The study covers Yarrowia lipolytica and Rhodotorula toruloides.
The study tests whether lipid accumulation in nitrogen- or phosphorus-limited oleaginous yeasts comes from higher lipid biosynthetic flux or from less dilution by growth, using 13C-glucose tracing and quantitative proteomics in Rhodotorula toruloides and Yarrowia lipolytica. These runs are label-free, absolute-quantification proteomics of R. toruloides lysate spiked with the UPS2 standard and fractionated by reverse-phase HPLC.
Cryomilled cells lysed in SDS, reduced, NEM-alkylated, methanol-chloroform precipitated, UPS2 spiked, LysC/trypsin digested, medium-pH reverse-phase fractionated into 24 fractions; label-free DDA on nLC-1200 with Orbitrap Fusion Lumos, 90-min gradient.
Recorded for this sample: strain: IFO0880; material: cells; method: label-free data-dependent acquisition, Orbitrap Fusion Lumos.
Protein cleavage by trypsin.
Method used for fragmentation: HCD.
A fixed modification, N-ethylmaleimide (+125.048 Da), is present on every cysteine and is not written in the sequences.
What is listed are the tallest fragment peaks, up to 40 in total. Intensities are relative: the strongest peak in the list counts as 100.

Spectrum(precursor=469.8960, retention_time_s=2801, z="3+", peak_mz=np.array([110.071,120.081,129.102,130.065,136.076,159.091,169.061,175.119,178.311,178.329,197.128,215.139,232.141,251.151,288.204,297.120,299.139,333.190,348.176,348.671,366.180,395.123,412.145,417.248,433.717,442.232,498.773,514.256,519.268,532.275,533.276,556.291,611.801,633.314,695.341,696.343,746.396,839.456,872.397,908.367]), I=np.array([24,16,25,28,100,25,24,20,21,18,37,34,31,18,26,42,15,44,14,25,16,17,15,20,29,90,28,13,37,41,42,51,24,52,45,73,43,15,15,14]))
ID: [-18.0106]-EGQDIHINWTGR 75%
Neutral mass: 1406.666 Da
What each peak is: 175.119 -> y1+ | 232.141 -> y2+ | 333.190 -> y3+ | 519.268 -> y4+ | 633.314 -> y5+ | 746.396 -> y6+ | 442.232 -> y7++ | 498.773 -> y8++ | 556.291 -> y9++ | 169.061 -> b2+ | 297.120 -> b3+ | 412.145 -> b4+ | 433.717 -> y7-NH3++ | 611.801 -> y10-NH3++ | 395.123 -> b4-NH3+ | 872.397 -> b8-NH3+ | 251.151 -> IH internal | 366.180 -> DIH internal | 110.071 -> Imm-H | 159.091 -> Imm-W